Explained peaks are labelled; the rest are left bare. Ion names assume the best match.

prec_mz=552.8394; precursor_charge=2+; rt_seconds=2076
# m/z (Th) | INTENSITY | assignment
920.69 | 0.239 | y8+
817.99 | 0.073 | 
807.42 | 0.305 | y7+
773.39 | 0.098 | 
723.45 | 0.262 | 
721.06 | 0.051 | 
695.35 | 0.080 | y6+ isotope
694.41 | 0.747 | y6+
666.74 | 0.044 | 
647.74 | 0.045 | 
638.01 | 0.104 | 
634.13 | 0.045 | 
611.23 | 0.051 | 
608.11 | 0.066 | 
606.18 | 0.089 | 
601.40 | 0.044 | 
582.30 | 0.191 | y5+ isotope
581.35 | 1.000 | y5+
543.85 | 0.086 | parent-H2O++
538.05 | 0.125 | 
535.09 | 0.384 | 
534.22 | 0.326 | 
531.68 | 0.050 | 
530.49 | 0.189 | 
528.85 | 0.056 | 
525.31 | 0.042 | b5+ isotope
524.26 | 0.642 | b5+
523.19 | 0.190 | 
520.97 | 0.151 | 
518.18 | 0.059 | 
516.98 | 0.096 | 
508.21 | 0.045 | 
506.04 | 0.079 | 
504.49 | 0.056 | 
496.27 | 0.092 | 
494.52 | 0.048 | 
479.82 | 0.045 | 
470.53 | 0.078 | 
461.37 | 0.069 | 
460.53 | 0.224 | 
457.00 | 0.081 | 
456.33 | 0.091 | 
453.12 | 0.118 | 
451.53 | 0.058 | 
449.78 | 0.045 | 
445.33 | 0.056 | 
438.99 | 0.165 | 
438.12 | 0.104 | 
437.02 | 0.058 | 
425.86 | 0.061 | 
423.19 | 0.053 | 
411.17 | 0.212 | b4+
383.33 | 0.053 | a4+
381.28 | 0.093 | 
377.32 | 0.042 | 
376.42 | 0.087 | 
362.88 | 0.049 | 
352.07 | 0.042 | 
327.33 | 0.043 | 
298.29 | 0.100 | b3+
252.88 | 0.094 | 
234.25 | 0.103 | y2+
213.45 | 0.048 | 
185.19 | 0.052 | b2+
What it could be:
  ALLLLPSYSK (0.99)
Mass error: +4.7 ppm | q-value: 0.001 | Protein match: Tetratricopeptide repeat domain 5 (Tb06.26G9.40, Q587E6) | Location: 63-72 | Precursor neutral mass: 1103.664 Da | Order not shown by the fragments: A1-L2, P6-Y8, S9-K10

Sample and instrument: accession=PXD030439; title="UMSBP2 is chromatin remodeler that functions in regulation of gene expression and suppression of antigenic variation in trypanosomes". The specimen is from Trypanosoma brucei. The study examines whether the Trypanosoma brucei zinc-finger protein UMSBP2 acts as a chromatin remodeler. Proteins binding UMSBP2 were captured from cell lysate on an affinity column carrying UMSBP2, eluted with high salt, separated by SDS-PAGE, and gel bands were identified by LC-MS/MS. The sample: material: cell lysate; treatment: affinity pull-down with TbUMSBP2 bait; extract: high-salt eluate, SDS-PAGE gel band, tryptic digest. Proteolysis was carried out with trypsin. The fragmentation method was CID, and the measurements were made on LTQ Orbitrap. Fragment tolerance: 0.5 m/z.